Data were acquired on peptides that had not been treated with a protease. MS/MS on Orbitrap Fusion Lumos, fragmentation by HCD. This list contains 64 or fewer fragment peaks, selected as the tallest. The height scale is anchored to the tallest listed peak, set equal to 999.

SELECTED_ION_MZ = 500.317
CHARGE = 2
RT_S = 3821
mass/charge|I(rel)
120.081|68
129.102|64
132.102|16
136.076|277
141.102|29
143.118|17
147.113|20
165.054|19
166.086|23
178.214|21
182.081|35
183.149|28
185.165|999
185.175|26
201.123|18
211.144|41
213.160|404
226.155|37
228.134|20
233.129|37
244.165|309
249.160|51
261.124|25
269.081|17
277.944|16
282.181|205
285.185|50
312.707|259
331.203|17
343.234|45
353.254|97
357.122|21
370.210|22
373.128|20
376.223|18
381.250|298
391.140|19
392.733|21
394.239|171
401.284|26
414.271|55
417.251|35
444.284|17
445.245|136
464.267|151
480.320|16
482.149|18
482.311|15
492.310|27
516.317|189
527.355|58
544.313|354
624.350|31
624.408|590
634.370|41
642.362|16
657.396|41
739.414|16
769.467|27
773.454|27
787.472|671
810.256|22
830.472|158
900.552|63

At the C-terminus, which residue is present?
Lysine, i.e. K.

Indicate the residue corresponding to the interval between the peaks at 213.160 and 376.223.
Here the gap is 163.063, a match for tyrosine (Y) with its residue mass of 163.063.

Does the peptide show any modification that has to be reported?
No, there is none to report.

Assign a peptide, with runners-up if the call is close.
VIYPLAVPK
Certainty: 99%

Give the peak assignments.
ion	m/z
a2	185.165
y7	787.472
y6	624.408
b2	213.160
y2	244.165
internal PLAV	381.250
imm(Y)	136.076
y6^2	312.707
internal PLA	282.181
y7^2	394.239
internal YPLA	445.245
y1-18	129.102
y8	900.552
y5	527.355
y4	414.271
y3	343.234
internal PL	211.144
b6	657.396
y2-18	226.155
internal YP-28	233.129
internal PL-28	183.149
internal YP	261.124
y1	147.113
b3	376.223

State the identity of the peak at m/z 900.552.
m/z 900.552: y8, the last 8 residues (IYPLAVPK), charge 1+.

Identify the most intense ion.
The ion at m/z 185.165 is a2, corresponding to the first 2 residues (VI), charge 1+, minus CO.